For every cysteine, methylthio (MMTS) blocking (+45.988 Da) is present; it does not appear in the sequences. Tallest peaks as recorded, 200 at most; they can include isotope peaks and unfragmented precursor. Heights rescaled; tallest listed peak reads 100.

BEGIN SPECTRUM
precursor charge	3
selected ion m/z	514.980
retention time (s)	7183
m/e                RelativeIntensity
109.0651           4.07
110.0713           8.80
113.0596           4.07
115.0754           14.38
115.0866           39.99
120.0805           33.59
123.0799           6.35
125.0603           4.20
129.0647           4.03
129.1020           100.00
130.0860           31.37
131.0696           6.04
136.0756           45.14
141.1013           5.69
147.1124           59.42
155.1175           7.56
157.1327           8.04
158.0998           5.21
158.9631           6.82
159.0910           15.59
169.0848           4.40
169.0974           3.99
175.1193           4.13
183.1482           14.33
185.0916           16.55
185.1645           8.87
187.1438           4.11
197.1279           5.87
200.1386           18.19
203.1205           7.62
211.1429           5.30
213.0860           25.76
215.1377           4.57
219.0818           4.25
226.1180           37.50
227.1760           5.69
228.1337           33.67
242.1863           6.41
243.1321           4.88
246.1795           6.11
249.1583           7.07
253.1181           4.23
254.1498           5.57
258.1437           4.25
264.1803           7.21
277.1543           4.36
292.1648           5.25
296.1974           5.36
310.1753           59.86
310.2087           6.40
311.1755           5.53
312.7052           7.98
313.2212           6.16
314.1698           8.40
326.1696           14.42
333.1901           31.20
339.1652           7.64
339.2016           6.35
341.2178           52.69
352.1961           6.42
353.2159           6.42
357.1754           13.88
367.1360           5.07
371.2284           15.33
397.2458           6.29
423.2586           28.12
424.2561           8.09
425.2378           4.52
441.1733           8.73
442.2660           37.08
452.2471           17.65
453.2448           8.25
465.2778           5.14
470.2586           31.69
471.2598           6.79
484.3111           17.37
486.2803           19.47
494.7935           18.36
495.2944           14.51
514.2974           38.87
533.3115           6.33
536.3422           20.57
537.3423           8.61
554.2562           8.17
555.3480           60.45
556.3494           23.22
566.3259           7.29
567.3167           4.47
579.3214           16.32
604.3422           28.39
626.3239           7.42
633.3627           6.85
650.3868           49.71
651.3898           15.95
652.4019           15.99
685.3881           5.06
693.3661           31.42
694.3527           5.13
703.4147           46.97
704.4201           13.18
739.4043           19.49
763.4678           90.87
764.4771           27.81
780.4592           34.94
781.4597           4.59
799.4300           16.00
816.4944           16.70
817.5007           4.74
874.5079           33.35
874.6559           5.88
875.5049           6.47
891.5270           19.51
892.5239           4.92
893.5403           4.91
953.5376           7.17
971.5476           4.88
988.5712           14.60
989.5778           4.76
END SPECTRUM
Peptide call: LKELAPQINLLYK (firm)
Mods: none
Theoretical neutral mass: 1541.9181 Da
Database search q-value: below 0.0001
Observed mass: 1541.918 Da
Order not fixed by the main ion series: L1-K2
Peak labels: y1 147.11, y2 310.18, y3 423.26, y4 536.34, y5 650.39, y6 763.47, y7 891.53, y8 988.57, y8 2+ 494.79, b2 242.19, b3 371.23, b4 484.31, b5 555.35, b6 652.40, b7 780.46, b8 893.54, y1-H2O 129.10, y1-NH3 130.09, y2-H2O 292.16, y5-NH3 633.36, y7-NH3 874.51, y8-NH3 971.55, y8-NH3 2+ 486.28, b3-H2O 353.22, internal-ELA 314.17, internal-PQI 339.20, internal-INL 341.22, internal-KELA 442.27, internal-PQIN 453.24, internal-PQINL 566.33, imm. Y 136.08, y2 M+1 311.18, y8 2+ M+1 495.29, y4 M+1 537.34, b5 M+1 556.35, y5 M+1 651.39, y6 M+1 764.48, b7 M+1 781.46, y7-NH3 M+1 875.50, y7 M+1 892.52, y8 M+1 989.58

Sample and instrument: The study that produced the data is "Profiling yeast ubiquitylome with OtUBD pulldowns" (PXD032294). Sample species: Saccharomyces cerevisiae. Sample conditions: material: whole cell lysate, affinity pulldown eluate; medium: YPD; time: mid-exponential phase. Peptides were generated by digestion with trypsin. Instrument for these spectra: Q Exactive.